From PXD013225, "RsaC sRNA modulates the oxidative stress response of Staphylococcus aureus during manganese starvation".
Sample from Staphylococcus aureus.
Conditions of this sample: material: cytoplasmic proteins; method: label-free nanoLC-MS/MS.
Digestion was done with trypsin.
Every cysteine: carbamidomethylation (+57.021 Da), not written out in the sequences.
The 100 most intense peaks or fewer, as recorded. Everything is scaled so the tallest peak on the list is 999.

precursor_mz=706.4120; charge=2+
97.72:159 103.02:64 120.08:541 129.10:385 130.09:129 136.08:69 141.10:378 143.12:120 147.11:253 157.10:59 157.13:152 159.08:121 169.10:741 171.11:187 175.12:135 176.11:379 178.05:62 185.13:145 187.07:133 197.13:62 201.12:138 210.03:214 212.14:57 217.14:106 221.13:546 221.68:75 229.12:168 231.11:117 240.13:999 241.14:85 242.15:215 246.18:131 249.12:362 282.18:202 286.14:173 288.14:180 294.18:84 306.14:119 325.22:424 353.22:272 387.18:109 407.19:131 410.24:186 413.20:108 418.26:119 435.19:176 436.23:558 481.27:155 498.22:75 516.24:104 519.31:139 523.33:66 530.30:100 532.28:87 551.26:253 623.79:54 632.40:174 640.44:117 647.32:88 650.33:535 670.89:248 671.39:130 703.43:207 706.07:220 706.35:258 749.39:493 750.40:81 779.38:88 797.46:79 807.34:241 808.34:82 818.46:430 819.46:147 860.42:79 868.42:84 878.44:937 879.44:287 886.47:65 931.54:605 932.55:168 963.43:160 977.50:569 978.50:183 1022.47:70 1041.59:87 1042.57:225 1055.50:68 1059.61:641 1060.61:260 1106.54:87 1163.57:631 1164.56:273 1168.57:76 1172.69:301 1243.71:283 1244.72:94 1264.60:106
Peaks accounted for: y1+ +K (147.11), y2+ +V (246.18), y4+ +TA (418.26), y5+ +T (519.31), y6+ +L (632.40), y7+ +A (703.43), y8+ +D (818.46), y9+ +L (931.54), y10+ +Q (1059.61), y10++ (530.30), y11+ +I (1172.69), y12+ +A (1243.71), y13++ +P (670.89), b2+ +AP (169.10), b3+ +A (240.13), b4+ +I (353.22), b5+ +Q (481.27), y1-H2O+ (129.10), y1-NH3+ (130.09), y10-H2O+ (1041.59), y10-NH3+ (1042.57), a2+ (141.10), a3+ (212.14), a4+ (325.22), int PAI (282.18), int PAIQ (410.24), b3+ 13C (241.14), y13++ 13C (671.39), y8+ 13C (819.46), y9+ 13C (932.55), y10+ 13C (1060.61), y12+ 13C (1244.72)
Leading candidate: APAIQLDALTTAVK
P(correct): 0.99
Calculated monoisotopic mass: 1410.8082 Da | Cleavages seen: 12 of 13 | Neutral mass: 1410.809 Da | Peptide ends: one end was not made by the enzyme